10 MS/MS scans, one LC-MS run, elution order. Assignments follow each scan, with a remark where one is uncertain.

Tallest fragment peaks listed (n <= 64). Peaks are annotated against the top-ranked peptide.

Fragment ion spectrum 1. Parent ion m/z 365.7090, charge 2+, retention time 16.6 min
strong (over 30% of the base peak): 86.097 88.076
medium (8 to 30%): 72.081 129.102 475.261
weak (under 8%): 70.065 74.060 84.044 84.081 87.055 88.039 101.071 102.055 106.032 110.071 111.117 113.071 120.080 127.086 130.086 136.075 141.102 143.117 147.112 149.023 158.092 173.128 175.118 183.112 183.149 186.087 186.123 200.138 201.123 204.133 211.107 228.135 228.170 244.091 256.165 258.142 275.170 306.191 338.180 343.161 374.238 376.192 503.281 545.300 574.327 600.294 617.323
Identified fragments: y(1) 147.112, y(2) 204.133, y(3) 275.170, y(4) 374.238, y(5) 503.281, y(6) 617.323, b(2) 228.135, y(1)-18 129.102, y(1)-17 130.086, y(2)-18 186.123, y(3)-17 258.142, y(6)-17 600.294, b(2)-17 211.107, a(2) 200.138, internal NEV 343.161, Imm-V 72.081, Imm-E-18 84.044, Imm-K-17 84.081, Imm-L/I 86.097, Imm-N 87.055, Imm-E 102.055
Candidate: LNEVAGK
Assignment confidence: 0.98
Precursor error: +1.8 ppm | Observed mass: 729.403 Da | Order not fixed by the main ion series: none

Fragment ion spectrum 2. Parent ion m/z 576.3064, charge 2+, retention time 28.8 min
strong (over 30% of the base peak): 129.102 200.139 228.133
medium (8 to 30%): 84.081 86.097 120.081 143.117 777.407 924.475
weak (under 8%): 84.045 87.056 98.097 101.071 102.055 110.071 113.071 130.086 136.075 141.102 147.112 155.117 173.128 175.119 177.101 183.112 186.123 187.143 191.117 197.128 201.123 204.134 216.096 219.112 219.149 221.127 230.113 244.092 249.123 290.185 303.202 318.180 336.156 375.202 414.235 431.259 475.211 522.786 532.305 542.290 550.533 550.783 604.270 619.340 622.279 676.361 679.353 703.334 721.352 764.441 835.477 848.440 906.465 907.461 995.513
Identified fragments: y(1) 147.112, y(2) 204.134, y(3) 303.202, y(4) 431.259, y(5) 532.305, y(6) 619.340, y(7) 676.361, y(8) 777.407, y(9) 924.475, y(10) 995.513, b(2) 228.133, b(3) 375.202, b(7) 721.352, y(1)-17 130.086, y(2)-18 186.123, y(4)-17 414.235, y(9)-18 906.465, b(7)-18 703.334, a(1) 129.102, a(2) 200.139, internal AF-28 191.117, internal AF 219.112, internal FT-28 221.127, internal TQ 230.113, internal FT 249.123, Imm-Q-17 84.045, Imm-K-17 84.081, Imm-Q 101.071, Imm-F 120.081
Candidate: [Carbamidomethyl]-VAFTGSTQVGK
Assignment confidence: 0.85
Precursor error: +0.0 ppm | Observed mass: 1150.598 Da | Order not fixed by the main ion series: none

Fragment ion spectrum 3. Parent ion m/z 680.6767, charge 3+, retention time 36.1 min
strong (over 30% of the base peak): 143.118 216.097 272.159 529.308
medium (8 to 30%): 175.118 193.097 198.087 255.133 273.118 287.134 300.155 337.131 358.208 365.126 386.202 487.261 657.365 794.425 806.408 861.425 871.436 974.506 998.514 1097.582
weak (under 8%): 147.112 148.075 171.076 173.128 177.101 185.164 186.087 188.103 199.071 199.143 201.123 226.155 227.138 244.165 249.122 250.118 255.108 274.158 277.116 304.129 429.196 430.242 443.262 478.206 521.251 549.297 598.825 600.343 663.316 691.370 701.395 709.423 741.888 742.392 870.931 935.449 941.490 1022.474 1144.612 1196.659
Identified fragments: y(1) 175.118, y(5) 529.308, y(6) 657.365, y(7) 794.425, y(8) 941.490, y(9) 998.514, y(10) 1097.582, y(10)(2+) 549.297, y(11) 1196.659, y(11)(2+) 598.825, y(13)(2+) 691.370, y(14)(2+) 741.888, y(15)(2+) 806.408, y(16)(2+) 870.931, y(17)(2+) 935.449, b(2) 300.155, b(3) 429.196, y(3)-17 358.208, a(1) 143.118, a(2) 272.159, internal SI-28 173.128, internal GQ 186.087, internal VV 199.143, internal SI 201.123, internal TGQ 287.134, internal TGQV 386.202, y(14)(2+)+i 742.392, y(16)(2+)+i 871.436
Candidate: [Carbamidomethyl]-LEEETGQVVGFHQPGSIR
Assignment confidence: 0.80
Observed mass: 2039.008 Da

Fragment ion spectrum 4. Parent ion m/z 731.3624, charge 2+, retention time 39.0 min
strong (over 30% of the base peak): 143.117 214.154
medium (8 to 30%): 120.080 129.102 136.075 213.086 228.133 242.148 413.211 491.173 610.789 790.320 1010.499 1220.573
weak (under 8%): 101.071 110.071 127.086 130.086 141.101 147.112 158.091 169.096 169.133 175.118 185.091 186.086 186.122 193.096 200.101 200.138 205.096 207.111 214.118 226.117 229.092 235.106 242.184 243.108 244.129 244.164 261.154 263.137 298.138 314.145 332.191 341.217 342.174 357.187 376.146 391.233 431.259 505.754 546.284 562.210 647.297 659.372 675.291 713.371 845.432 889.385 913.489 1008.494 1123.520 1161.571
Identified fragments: y(1) 147.112, y(2) 261.154, y(3) 332.191, y(4) 431.259, y(5) 546.284, y(6) 659.372, y(8) 845.432, y(9) 1008.494, y(10) 1123.520, y(11) 1220.573, y(11)(2+) 610.789, b(2) 242.148, y(1)-18 129.102, y(1)-17 130.086, y(2)-17 244.129, a(1) 143.117, a(2) 214.154, internal AP-28 141.101, internal AN-28 158.091, internal AP 169.096, internal PD-28 185.091, internal AN 186.086, internal PD 213.086, internal PDY 376.146, internal PDYD 491.173, internal PDYDA 562.210, internal PDYDAL 675.291, Imm-Y 136.075
Candidate: [Carbamidomethyl]-LAPDYDALDVANK
Assignment confidence: 0.70
Observed mass: 1460.710 Da

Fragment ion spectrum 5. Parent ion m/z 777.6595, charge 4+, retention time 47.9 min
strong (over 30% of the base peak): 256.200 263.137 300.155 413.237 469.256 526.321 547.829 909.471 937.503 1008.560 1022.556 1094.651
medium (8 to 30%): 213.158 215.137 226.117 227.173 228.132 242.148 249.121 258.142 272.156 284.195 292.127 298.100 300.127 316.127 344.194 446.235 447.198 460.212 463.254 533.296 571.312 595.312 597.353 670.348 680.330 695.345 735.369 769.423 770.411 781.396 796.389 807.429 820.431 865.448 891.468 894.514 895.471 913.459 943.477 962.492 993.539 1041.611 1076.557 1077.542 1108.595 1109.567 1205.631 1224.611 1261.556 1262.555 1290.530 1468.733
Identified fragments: y(5) 533.296, y(6) 670.348, y(7) 769.423, y(9) 937.503, y(9)(2+) 469.256, y(14) 1468.733, b(2) 284.195, b(6) 781.396, b(8) 993.539, b(14)(2+) 820.431, y(5)-18(2+) 258.142, b(16)-18(2+) 895.471, a(2) 256.200, internal LAS 272.156
Candidate: [Carbamidomethyl]-LLSHC[Carbamidomethyl]LLVTLASHHPADFTPAVHASLDK
Assignment confidence: 0.20
Other candidates: LLSH[Carbamidomethyl]C[Carbamidomethyl]LLVTLASHHPADFTPAVHASLDK [0.15]
Same sequence; the site is what is uncertain.
Observed mass: 3106.609 Da

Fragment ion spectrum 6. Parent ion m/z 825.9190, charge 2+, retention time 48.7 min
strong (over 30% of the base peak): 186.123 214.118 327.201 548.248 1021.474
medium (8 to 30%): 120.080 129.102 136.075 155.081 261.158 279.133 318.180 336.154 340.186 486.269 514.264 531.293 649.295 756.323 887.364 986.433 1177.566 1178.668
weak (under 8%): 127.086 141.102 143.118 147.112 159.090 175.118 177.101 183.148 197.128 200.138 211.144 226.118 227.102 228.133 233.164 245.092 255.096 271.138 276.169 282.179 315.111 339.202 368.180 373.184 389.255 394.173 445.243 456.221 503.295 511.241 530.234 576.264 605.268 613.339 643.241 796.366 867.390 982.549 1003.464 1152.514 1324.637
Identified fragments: y(1) 147.112, y(3) 394.173, y(5) 548.248, y(6) 649.295, y(7) 796.366, y(10) 1021.474, y(10)(2+) 511.241, y(12) 1177.566, y(13) 1324.637, b(2) 214.118, b(3) 327.201, b(5) 531.293, y(1)-18 129.102, y(5)-18 530.234, y(10)-18 1003.464, a(2) 186.123, a(5) 503.295, internal PG-28 127.086, internal PG 155.081, internal VP 197.128, internal PGA 226.118, internal LF-28 233.164, internal LF 261.158, internal PGC[Carbamidomethyl] 315.111, internal LFG 318.180, internal PGAF 373.184, Imm-F 120.080
Candidate: [Carbamidomethyl]-GVLFGVPGAFTPGC[Carbamidomethyl]SK
Assignment confidence: 0.70
Observed mass: 1649.823 Da

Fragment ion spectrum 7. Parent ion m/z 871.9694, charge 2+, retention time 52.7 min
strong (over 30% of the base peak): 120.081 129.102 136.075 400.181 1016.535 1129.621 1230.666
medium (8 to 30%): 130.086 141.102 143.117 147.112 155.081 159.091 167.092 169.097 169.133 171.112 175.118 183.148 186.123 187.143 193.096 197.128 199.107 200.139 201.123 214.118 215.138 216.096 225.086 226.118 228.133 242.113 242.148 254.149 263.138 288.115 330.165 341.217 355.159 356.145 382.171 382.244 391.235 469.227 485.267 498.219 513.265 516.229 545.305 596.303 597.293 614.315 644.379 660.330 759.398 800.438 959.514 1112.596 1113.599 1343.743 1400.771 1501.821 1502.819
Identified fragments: y(1) 175.118, y(4) 545.305, y(5) 660.330, y(6) 759.398, y(8) 959.514, y(9) 1016.535, y(10) 1129.621, y(11) 1230.666, y(12) 1343.743, y(13) 1400.771, y(14) 1501.821, b(2) 242.113, b(4) 400.181, b(5) 513.265, b(6) 614.315, y(10)-17 1112.596, b(4)-18 382.171, b(6)-18 596.303, a(2) 214.118, a(5) 485.267, internal GL-28 143.117, internal GL 171.112, internal LT-28 187.143, internal LT-18 197.128, internal PT 199.107, internal SL 201.123, internal LT 215.138, internal IQ 242.148, y(10)-17+i 1113.599, y(14)+i 1502.819
Candidate: [Carbamidomethyl]-SPTGLTLGSLVDEIQR
Assignment confidence: 0.60
Observed mass: 1741.924 Da

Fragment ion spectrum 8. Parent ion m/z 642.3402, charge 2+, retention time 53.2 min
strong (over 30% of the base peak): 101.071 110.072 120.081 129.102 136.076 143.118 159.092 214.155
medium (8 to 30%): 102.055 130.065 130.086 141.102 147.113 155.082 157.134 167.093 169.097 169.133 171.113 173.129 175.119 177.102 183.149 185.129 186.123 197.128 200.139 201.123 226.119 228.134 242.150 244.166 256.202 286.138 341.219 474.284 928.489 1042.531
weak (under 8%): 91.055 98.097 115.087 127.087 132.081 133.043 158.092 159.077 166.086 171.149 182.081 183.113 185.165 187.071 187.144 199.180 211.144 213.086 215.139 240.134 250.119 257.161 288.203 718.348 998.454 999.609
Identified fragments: y(1) 175.119, y(2) 288.203, y(3) 474.284, y(5) 718.348, y(7) 928.489, y(8) 1042.531, b(2) 242.150, y(1)-17 158.092, a(1) 101.071, a(2) 214.155, Imm-E 102.055, Imm-W 159.092
Candidate: [Carbamidomethyl]-ALNPLEDWLR
Assignment confidence: 0.60
Observed mass: 1282.666 Da

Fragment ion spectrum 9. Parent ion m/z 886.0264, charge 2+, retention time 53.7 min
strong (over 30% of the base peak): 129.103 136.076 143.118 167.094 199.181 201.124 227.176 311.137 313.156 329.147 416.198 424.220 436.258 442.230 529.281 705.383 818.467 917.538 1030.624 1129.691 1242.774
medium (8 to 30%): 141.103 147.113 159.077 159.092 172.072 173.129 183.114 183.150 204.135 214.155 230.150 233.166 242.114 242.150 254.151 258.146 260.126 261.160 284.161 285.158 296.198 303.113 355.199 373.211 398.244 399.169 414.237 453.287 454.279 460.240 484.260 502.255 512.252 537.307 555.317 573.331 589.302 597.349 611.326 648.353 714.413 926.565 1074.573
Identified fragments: y(1) 147.113, y(2) 204.135, y(4) 454.279, y(6) 705.383, y(7) 818.467, y(8) 917.538, y(9) 1030.624, y(10) 1129.691, y(11) 1242.774, b(2) 227.176, b(4) 398.244, b(5) 529.281, y(1)-18 129.103, b(5)-17 512.252, a(2) 199.181, internal LGN 285.158, internal GNM 303.113, internal LGNM 416.198, internal LGH[Carbamidomethyl]H 502.255
Candidate: LLGNMIVIVLGH[Carbamidomethyl]HLGK
Assignment confidence: 0.70
Observed mass: 1770.038 Da

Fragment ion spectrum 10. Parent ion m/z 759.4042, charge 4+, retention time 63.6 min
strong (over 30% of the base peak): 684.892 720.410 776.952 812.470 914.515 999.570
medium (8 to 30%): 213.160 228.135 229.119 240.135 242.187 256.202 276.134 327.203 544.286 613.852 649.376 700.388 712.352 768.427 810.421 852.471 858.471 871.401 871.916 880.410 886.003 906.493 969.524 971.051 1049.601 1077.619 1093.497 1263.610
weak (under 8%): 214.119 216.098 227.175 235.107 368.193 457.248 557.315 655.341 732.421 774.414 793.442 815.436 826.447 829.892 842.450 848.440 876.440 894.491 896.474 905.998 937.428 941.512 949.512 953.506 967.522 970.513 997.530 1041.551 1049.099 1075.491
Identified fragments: y(4) 457.248, y(5) 544.286, y(6) 700.388, y(10)(2+) 557.315, y(11)(2+) 613.852, y(12)(2+) 649.376, y(13)(2+) 684.892, y(14)(2+) 720.410, y(15)(2+) 776.952, y(16)(2+) 812.470, y(17)(2+) 886.003, y(18)(2+) 914.515, y(19)(2+) 971.051, y(20)(2+) 999.570, y(21)(2+) 1049.099, y(22)(2+) 1077.619, b(2) 229.119, b(12) 1093.497, b(14) 1263.610, y(9)-17 997.530, y(18)-17(2+) 905.998, b(12)-18 1075.491, internal LV 213.160, internal GVG 214.119, internal AGS 216.098, internal GLG 228.135, internal SF 235.107, internal GFA 276.134, internal GVGL 327.203, y(18)-17(2+)+i 906.493, y(21)(2+)+i 1049.601
Candidate: LDAGSFGTMGVGLGFAIAAALVAKDRSPGQR via the M+1 peak
Assignment confidence: 0.99
Observed mass: 3033.588 Da (M+1 peak) | Order not fixed by the main ion series: L1-D2, A3-M9, V22-D25, P28-R31

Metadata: Runs compare knockout and wild-type samples across two acquisition batches. The later batch pairs liver and lung samples from individual knockout and wild-type animals; the earlier batch splits samples into H and L groups. Recorded for this sample: material: liver. Digestion of the proteins employed trypsin. Fragmented using HCD.